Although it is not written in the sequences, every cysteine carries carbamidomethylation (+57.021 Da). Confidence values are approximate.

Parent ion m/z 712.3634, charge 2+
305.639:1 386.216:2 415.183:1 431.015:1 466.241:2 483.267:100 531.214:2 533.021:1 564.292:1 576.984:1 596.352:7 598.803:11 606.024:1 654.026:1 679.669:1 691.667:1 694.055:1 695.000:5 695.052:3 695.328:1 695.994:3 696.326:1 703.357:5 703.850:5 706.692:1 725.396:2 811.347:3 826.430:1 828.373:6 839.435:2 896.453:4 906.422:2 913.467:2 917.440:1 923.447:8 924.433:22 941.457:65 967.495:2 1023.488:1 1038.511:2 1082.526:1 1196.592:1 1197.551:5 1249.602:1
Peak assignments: 386.22 is y3; 483.27 is y4; 596.35 is y5; 725.40 is y6; 839.44 is y7; 896.45 is y8; 967.50 is y9; 1082.53 is y10; 1197.55 is y11; 828.37 is b8; 941.46 is b9; 1038.51 is b10; 1249.60 is b12; 466.24 is y4-NH3; 811.35 is b8-NH3; 923.45 is b9-H2O; 924.43 is b9-NH3; 913.47 is a9; 703.36 is precursor-H2O++; 703.85 is precursor-NH3++; 415.18 is int IDDA
What it could be:
* IIDDAGNELPPNR	0.99
Modified residues: none; Chemical formula: C60H98N18O22; Calculated mass: 1422.7103 Da; Precursor error: +1.4 ppm; Backbone bonds with an ion: 10 of 12; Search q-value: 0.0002; Measured neutral mass: 1422.712 Da; Peptide ends: one end was not made by the enzyme; Order not fixed by the main ion series: P11-N12

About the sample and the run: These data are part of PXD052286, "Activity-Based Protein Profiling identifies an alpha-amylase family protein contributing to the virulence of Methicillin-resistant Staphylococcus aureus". The sample is from Staphylococcus aureus. Conditions of this sample: strain: USA300 JE2; material: cells; medium: tryptic soy agar with 100 mM MgCl2; time: 24 h growth; extract: streptavidin enrichment of probe-labelled proteins. Peptides were generated by digestion with trypsin. Tandem mass spectra were obtained on LTQ Orbitrap by means of CID fragmentation.